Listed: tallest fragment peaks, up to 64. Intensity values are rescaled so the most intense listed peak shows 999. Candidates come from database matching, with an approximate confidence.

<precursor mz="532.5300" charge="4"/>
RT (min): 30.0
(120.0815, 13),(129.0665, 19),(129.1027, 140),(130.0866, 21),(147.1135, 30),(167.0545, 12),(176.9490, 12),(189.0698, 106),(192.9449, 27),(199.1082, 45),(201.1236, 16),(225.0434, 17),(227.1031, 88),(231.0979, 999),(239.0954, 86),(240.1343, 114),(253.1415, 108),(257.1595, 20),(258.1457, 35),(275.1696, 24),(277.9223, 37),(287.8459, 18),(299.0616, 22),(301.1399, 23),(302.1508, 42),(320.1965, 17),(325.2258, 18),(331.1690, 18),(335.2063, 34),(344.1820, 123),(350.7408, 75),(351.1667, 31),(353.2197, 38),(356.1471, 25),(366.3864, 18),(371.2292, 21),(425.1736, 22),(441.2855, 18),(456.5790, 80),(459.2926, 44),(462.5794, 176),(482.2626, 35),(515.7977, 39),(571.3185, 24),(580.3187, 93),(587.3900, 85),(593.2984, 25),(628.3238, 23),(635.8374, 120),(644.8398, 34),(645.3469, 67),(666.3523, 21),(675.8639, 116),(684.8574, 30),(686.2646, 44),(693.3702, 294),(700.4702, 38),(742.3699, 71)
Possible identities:
  EKLEQNPEESQDIKALQK [confident, 99%]
PTMs: none
Chemical formula: C90H151N25O34
Precursor error: +2.5 ppm
Explained intensity: 42%
Bond coverage: 12 of 17
Protein's organism: Homo sapiens
Precursor neutral mass: 2126.091 Da
Assignments:
mz,ion
129.1027,y1-H2O
130.0866,y1-NH3
147.1135,y1
240.1343,b2-H2O
257.1595,y2-H2O
258.1457,b2
275.1696,y2
350.7408,y6++
353.2197,b3-H2O
356.1471,internal PEE
371.2292,b3
459.2926,y4
462.5794,y12+++
482.2626,b4-H2O
515.7977,y9++
571.3185,y10-H2O++
580.3187,y10++
587.3900,y5
628.3238,b5
635.8374,y11-H2O++
644.8398,y11++
684.8574,y12-NH3++
686.2646,internal PEESQD
693.3702,y12++
700.4702,y6
742.3699,b6

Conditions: The origin of the sample is Homo sapiens. The peptides come from proteins digested with trypsin. Dissociation method: HCD.